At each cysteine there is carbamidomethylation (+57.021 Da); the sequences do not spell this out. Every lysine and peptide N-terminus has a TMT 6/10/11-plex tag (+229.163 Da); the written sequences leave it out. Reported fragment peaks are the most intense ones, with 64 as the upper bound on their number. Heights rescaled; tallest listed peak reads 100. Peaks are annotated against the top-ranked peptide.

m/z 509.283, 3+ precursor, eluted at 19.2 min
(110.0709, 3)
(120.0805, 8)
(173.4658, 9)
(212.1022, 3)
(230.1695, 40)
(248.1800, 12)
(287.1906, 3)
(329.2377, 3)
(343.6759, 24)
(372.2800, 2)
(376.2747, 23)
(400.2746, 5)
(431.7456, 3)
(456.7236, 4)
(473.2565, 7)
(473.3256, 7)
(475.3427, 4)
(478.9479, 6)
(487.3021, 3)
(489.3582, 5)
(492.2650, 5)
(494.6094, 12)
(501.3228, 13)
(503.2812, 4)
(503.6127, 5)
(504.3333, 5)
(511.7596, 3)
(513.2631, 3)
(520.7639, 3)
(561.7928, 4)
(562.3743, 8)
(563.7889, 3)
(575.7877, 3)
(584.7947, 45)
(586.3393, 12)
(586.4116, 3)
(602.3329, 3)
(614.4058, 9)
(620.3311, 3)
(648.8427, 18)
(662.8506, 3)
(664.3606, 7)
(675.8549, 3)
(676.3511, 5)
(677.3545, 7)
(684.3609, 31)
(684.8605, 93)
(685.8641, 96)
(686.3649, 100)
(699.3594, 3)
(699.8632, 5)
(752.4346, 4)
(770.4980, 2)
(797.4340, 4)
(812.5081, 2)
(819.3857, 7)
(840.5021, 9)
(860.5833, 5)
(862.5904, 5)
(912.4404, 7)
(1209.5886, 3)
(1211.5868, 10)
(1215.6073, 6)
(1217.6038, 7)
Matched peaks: y1 (376.2747), y2 (504.3333), y3 (664.3606), y5 (912.4404), y5^2 (456.7236), y6^2 (513.2631), y7^2 (563.7889), y8^2 (620.3311), b1 (287.1906), b2 (400.2746), b3 (501.3228), b4 (614.4058), y2-NH3 (487.3021), a2 (372.2800), a3 (473.3256), a4 (586.4116), precursor-H2O^3 (503.2812), precursor-NH3^3 (503.6127), tag ion (230.1695)
Ranking:
1. GLTIPECQK, carrying a sodium ion in place of a proton (+21.982 Da) at an undetermined site (0.40)
Precursor neutral mass: 1524.827 Da

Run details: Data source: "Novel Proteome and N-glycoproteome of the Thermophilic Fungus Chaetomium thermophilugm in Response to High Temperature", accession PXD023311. Organism(s): Thermochaetoides thermophila. Sample conditions: strain: CGMCC 3.17990; material: mycelium; medium: CCM medium; time: 3 days growth; temperature: 30, 50 and 55 °C mixed in one TMT set; fraction: 7. Digested with trypsin. MS/MS on Q Exactive Plus, fragmentation by HCD.